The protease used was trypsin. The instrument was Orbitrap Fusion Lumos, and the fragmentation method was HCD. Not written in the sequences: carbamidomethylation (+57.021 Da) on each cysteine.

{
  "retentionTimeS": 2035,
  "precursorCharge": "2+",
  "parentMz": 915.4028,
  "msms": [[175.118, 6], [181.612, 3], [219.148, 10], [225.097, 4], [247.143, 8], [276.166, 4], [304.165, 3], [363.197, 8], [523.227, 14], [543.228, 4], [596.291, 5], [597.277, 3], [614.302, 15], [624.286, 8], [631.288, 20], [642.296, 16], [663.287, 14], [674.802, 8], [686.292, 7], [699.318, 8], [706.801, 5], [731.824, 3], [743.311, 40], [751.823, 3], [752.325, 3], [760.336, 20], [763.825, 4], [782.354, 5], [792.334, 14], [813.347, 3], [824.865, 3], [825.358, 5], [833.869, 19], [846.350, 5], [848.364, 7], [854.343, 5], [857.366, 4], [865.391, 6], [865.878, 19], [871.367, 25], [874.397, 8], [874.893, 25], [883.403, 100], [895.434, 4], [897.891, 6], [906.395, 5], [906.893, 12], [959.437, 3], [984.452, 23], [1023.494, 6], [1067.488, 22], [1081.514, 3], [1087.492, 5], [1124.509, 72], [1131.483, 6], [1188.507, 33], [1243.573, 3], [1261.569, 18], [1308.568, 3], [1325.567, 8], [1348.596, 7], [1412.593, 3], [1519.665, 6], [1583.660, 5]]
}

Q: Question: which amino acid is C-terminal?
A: Arginine [R].

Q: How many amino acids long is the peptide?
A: 16 residues long.

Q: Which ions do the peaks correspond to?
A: 175.118 [y1+], 219.148 [a2+], 225.097 [internal SH], 247.143 [b2+], 276.166 [y2+], 304.165 [b3+], 363.197 [y3+], 523.227 [y4+], 614.302 [a6+], 624.286 [b6-H2O+], 631.288 [y11-CH4SO++], 642.296 [b6+], 663.287 [y11++], 674.802 [y12-CH4SO++], 686.292 [y5+], 699.318 [b7+], 706.801 [y12++], 731.824 [y13-CH4SO++], 743.311 [y6+], 760.336 [y14-CH4SO++], 763.825 [y13++], 782.354 [b8-CH4SO+], 792.334 [y14++], 846.350 [b8+], 854.343 [y7-NH3+], 871.367 [y7+], 883.403 [prec-CH4SO++], 895.434 [b9-CH4SO+], 906.395 [prec-H2O++], 906.893 [prec-NH3++], 959.437 [b9+], 984.452 [y8+], 1023.494 [b10-CH4SO+], 1067.488 [y9-CH4SO+], 1087.492 [b10+], 1124.509 [y10-CH4SO+], 1131.483 [y9+], 1188.507 [y10+], 1243.573 [b12-CH4SO+], 1261.569 [y11-CH4SO+], 1325.567 [y11+], 1348.596 [y12-CH4SO+], 1412.593 [y12+], 1519.665 [y14-CH4SO+], 1583.660 [y14+]

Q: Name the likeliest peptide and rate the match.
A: VFGNSHGM[Oxidation]LQGYCSTR (high, 99%)

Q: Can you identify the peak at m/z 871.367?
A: The signal at m/z 871.367 corresponds to y7+, namely the last 7 residues (QGYCSTR), charge 1+.